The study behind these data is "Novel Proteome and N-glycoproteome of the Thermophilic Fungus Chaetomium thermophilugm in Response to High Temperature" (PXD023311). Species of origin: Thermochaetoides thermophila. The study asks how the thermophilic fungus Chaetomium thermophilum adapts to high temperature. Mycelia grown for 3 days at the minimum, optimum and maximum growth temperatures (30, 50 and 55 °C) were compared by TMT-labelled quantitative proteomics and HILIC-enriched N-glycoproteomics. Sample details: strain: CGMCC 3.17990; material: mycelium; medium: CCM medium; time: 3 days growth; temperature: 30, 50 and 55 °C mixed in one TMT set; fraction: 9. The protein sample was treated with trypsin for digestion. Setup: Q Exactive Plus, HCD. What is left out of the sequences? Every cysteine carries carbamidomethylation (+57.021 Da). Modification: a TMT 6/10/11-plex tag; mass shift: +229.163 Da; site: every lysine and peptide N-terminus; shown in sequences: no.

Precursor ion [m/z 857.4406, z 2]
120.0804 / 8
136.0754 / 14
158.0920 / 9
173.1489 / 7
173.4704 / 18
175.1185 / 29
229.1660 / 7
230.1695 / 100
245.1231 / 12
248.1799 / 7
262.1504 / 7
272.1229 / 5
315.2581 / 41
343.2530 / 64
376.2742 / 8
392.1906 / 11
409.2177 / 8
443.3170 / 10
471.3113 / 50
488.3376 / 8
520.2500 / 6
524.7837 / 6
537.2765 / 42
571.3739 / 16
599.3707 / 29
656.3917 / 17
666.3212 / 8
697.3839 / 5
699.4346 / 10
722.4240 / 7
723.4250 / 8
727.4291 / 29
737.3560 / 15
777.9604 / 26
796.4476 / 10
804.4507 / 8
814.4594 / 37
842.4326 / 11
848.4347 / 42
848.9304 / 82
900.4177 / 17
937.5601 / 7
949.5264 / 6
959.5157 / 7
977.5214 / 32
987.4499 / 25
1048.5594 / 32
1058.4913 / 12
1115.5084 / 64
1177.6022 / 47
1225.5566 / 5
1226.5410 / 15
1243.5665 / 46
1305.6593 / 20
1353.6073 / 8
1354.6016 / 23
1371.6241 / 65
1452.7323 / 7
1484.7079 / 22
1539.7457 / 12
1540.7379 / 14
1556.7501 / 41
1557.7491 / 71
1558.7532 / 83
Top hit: LQQGASYAEQFSR (99%)
Modifications: only the fixed ones
Formula: C72[13C]4H117N20[15N]O24
Calculated monoisotopic mass: 1712.8685 Da
Precursor mass error: -1.1 ppm
Intensity explained: 75%
Cleavages seen: 12 of 12
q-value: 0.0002
Protein match: Bys1 family protein (CTHT_0027570, G0S763)
Residues: 48-60
Neutral mass: 1712.867 Da
Stretches of unproven order: none
Identified fragments: [(120.0804, "immonium F"), (136.0754, "immonium Y"), (158.0920, "y1-17"), (175.1185, "y1"), (230.1695, "tag ion"), (245.1231, "y2-17"), (262.1504, "y2"), (315.2581, "a1"), (343.2530, "b1"), (392.1906, "y3-17"), (409.2177, "y3"), (443.3170, "a2"), (471.3113, "b2"), (520.2500, "y4-17"), (537.2765, "y4"), (571.3739, "a3"), (599.3707, "b3"), (656.3917, "b4"), (666.3212, "y5"), (699.4346, "a5"), (727.4291, "b5"), (737.3560, "y6"), (796.4476, "b6-18"), (814.4594, "b6"), (848.4347, "prec-18^2+"), (848.9304, "prec-17^2+"), (900.4177, "y7"), (949.5264, "a7"), (959.5157, "b7-18"), (977.5214, "b7"), (987.4499, "y8"), (1048.5594, "b8"), (1058.4913, "y9"), (1115.5084, "y10"), (1177.6022, "b9"), (1225.5566, "y11-18"), (1226.5410, "y11-17"), (1243.5665, "y11"), (1305.6593, "b10"), (1353.6073, "y12-18"), (1354.6016, "y12-17"), (1371.6241, "y12"), (1452.7323, "b11")]